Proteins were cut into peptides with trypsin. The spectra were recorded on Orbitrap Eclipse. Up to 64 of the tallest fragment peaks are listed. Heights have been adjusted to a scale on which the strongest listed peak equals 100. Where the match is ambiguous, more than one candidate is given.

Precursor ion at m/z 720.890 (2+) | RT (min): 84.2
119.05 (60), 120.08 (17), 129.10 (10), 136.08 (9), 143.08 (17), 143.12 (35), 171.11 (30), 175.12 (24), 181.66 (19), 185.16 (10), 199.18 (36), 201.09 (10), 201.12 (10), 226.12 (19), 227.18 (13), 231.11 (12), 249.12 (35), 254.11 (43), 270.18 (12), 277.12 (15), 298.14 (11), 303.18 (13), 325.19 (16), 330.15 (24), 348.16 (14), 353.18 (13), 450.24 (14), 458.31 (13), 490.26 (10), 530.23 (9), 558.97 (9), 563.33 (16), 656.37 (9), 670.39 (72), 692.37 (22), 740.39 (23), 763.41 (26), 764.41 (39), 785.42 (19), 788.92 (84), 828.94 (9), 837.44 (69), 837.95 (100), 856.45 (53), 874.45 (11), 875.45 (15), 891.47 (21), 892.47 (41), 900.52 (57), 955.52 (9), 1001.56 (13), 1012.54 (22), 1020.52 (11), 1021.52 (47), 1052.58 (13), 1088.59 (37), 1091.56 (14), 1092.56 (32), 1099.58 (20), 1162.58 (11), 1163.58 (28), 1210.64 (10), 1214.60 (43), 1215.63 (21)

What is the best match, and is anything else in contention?
1. LLDSGVADPDAVLR, 99%

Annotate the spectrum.
y1 175.12, a2 199.18, b2 227.18, y4 458.31, y6 670.39, y7 785.42, y8 856.45, y9 955.52, y10 1012.54, y11 1099.58, y12 1214.60
Further peaks fit a co-eluting peptide: EFAAEQAELFAGR, 2+, precursor 719.85. Ions: b2 277.12, y3 303.18, b3 348.16, y4 450.24, y5 563.33, y7 763.41, y8 891.47, y9 1020.52, y10 1091.56, y11 1162.58